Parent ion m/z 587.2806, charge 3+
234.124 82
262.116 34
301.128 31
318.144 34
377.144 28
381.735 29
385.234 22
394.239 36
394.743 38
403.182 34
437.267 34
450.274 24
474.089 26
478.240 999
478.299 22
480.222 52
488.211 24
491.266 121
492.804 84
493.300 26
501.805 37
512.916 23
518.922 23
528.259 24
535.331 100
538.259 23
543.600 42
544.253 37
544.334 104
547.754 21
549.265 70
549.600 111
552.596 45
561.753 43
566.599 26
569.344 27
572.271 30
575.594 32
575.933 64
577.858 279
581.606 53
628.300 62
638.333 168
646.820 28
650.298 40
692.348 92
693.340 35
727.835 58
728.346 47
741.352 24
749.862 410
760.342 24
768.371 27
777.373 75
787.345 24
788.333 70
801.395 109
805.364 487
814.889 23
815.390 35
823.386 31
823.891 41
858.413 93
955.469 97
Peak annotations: 234.12 a2, 262.12 b2, 301.13 int. YH, 318.14 int. PGY, 377.14 b3, 403.18 b6^2, 478.24 y9^2, 480.22 b8^2, 488.21 b4-NH3, 491.27 y5, 538.26 y10-NH3^2, 544.25 int. DKYH, 549.27 y14^3, 549.60 y14^3 isotope, 561.75 b9^2, 581.61 prec-NH3^3, 628.30 y11^2, 638.33 y6, 650.30 b5-H2O, 692.35 y12^2, 727.84 b12^2, 741.35 y13-NH3^2, 749.86 y13^2, 768.37 b13-H2O^2, 777.37 b13^2, 787.35 b6-H2O, 788.33 b6-NH3, 801.40 y7, 805.36 b6, 814.89 y14-NH3^2, 815.39 y14-NH3^2 isotope, 823.39 y14^2, 823.89 y14^2 isotope, 858.41 y8, 955.47 y9
Peptide: NFDKYHPGYFGKVGM [very strong]
Modified residues: none
Error: +0.7 ppm
Matched intensity: 73%
Bond coverage: 11 of 14
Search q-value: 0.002

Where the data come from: Derived from Homo sapiens. Cell lysis, HLA class I capture with W6/32 or HLA-DR capture with L243 on Protein A Sepharose, acetic acid elution, MWCO filtration, C18 StageTip desalting; nanoLC-MS/MS on in-house C18 columns, Orbitrap Elite (patients) or Fusion Lumos (cell lines). Sample conditions: material: peripheral blood mononuclear cells; clinical group: acute myeloid leukemia; extract: HLA-bound peptides (immunoprecipitation). No digest: the peptides were measured without adding a protease. MS2 fragmentation method: CID.